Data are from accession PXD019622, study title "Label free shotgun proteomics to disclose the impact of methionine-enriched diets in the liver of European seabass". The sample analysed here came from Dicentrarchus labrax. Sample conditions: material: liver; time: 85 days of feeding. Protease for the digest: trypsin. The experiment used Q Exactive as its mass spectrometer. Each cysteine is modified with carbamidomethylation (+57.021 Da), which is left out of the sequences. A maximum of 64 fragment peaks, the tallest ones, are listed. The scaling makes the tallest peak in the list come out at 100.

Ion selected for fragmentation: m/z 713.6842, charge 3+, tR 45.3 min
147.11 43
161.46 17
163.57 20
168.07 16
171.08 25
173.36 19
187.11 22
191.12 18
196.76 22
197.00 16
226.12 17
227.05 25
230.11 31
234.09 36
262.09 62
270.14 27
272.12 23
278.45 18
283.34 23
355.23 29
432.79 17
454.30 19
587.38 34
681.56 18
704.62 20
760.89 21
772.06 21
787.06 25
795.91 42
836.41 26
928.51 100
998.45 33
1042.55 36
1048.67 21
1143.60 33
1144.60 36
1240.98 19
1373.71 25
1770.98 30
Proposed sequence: TCTSVAFTQTNPEDKGALAK (probable)
Modifications: only the fixed ones
Matched intensity: 39%
Observed mass: 2138.031 Da
Fragment ions: 147.11 [y1], 587.38 [y6], 928.51 [y9], 1042.55 [y10], 1143.60 [y11], 795.91 [y15²⁺], 262.09 [b2], 234.09 [a2], 1144.60 [y11 13C]